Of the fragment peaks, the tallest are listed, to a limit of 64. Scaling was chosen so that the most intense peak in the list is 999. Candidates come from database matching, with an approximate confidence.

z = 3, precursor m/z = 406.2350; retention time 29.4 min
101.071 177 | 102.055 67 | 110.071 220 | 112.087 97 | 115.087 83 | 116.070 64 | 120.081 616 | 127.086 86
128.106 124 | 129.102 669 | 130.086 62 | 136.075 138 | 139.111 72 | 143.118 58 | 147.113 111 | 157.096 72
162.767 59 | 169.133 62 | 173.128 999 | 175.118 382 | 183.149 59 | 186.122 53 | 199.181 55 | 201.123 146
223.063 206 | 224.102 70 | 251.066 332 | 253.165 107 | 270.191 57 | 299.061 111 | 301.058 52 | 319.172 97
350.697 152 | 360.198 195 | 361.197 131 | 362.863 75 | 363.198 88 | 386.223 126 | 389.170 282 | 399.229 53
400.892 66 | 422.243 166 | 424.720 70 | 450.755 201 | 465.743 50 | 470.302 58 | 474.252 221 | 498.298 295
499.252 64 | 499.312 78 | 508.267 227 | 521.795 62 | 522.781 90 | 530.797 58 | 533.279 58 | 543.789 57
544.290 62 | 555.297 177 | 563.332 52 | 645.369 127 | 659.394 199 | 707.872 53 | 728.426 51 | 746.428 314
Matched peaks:
y1 +R: 175.118
y3 +SG: 319.172
y6²⁺ +FPR: 360.198
y7²⁺ +E: 424.720
y8²⁺ +V: 474.252
b2 +LR: 270.191
b4 +VE: 498.298
b5 +F: 645.369
b9²⁺: 521.795
y5-NH3: 555.297
y8-NH3²⁺: 465.743
y9-NH3²⁺: 543.789
b2-NH3: 253.165
b2-NH3²⁺: 127.086
b6-NH3²⁺: 363.198
immonium E: 102.055
immonium R-NH3: 112.087
immonium F: 120.081
y9-NH3²⁺ 13C: 544.290
Peptide matches:
* LRVEFPRSGR [confident]
Monoisotopic mass: 1215.6836 Da
Mass error: -0.4 ppm
Matched intensity: 31%
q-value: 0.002
Taxon: Homo sapiens
Observed mass: 1215.683 Da

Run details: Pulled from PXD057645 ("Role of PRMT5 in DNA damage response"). Taxonomy: Homo sapiens. Protein digestion was performed with trypsin. The mass spectrometer used was Orbitrap Exploris 240, with HCD as the fragmentation method.